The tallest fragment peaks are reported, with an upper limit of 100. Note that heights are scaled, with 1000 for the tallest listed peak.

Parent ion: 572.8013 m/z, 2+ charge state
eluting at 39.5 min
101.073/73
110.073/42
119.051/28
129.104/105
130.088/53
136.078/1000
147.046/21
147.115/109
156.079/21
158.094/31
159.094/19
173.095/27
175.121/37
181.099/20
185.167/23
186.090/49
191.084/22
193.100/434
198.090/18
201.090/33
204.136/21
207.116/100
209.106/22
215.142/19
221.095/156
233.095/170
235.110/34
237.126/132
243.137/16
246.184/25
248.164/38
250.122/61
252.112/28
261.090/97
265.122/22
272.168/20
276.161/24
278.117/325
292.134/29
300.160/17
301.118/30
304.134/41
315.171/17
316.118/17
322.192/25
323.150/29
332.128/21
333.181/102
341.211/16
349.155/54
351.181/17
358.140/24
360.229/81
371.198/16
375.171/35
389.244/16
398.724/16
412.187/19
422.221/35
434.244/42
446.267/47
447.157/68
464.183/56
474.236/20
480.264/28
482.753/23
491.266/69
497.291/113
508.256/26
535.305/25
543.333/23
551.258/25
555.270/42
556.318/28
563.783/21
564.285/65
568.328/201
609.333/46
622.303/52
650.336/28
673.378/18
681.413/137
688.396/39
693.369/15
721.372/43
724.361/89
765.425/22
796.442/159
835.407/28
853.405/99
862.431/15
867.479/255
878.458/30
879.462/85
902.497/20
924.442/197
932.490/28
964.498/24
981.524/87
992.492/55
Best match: YNADIAHNVK - 99%
PTMs: none; Matched intensity: 55%; Cleavages seen: 9 of 9; From protein: Class I SAM-dependent methyltransferase (C122C_1184, A0A9Q3XVE5); Location: 389-398; Organism: Leuconostoc gasicomitatum; Peptide ends: one end was not made by the enzyme; Residues the ladder does not order: none
Labelled peaks: 110.073 (Imm-H); 129.104 (y1-H2O+); 130.088 (y1-NH3+); 136.078 (Imm-Y); 147.115 (y1+); 158.094 (internal NA-CO); 186.090 (internal NA); 209.106 (internal AH); 246.184 (y2+); 250.122 (a2+); 252.112 (internal HN); 261.090 (b2-NH3+); 278.117 (b2+); 300.160 (internal ADI); 301.118 (internal NAD); 322.192 (internal IAH); 323.150 (internal AHN); 332.128 (b3-NH3+); 341.211 (y6++); 349.155 (b3+); 351.181 (internal HNV); 360.229 (y3+); 371.198 (internal ADIA); 398.724 (y7++); 422.221 (internal AHNV); 434.244 (y8++); 447.157 (b4-NH3+); 464.183 (b4+); 480.264 (y4-NH3+); 482.753 (y9-NH3++); 491.266 (y9++); 497.291 (y4+); 564.285 (p-NH3++); 568.328 (y5+); 681.413 (y6+); 796.442 (y7+); 867.479 (y8+); 964.498 (y9-NH3+); 981.524 (y9+)

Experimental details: Recorded for this sample: material: bacterial cells; medium: meat simulation medium; time: exponential growth phase. Cleaved with trypsin. Which instrument and fragmentation? Q Exactive HF-X and HCD.